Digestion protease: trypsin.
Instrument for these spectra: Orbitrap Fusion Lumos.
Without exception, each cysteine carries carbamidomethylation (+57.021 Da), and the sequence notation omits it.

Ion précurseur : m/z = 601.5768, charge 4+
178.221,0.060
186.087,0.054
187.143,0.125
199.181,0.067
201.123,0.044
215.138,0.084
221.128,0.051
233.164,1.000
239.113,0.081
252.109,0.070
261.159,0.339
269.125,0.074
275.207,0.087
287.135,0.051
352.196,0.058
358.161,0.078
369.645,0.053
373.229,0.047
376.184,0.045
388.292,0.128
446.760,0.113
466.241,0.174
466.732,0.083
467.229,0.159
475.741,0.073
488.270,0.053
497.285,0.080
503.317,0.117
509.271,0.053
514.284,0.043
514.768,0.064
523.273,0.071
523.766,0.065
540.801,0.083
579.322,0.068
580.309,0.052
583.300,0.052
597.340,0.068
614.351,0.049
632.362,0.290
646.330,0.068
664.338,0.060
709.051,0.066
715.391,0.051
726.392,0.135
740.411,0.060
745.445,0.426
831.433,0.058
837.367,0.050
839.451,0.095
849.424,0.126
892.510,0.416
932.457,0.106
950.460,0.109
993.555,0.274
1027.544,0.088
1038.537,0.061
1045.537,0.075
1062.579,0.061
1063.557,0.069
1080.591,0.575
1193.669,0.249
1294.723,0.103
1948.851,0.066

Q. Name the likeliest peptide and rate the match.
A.
  FLITHNPTNATLSTFIEDLKK - secure, 99%

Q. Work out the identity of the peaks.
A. y2 at 275.21, y3 at 388.29, y4 at 503.32, y5 at 632.36, y6 at 745.45, y6++ at 373.23, y7 at 892.51, y7++ at 446.76, y8 at 993.56, y8++ at 497.29, y9 at 1080.59, y9++ at 540.80, y10 at 1193.67, y10++ at 597.34, y11 at 1294.72, y13++ at 740.41, y15++ at 839.45, b2 at 261.16, b6 at 726.39, b9 at 1038.54, y5-H2O at 614.35, y9-H2O at 1062.58, y9-NH3 at 1063.56, a2 at 233.16, internal NA at 186.09, internal IT-CO at 187.14, internal LS at 201.12, internal IT at 215.14, internal TH at 239.11, internal HN at 252.11, internal TNA-H2O at 269.13, internal TNA at 287.14, internal ITH at 352.20, internal IED at 358.16, internal ITHN at 466.24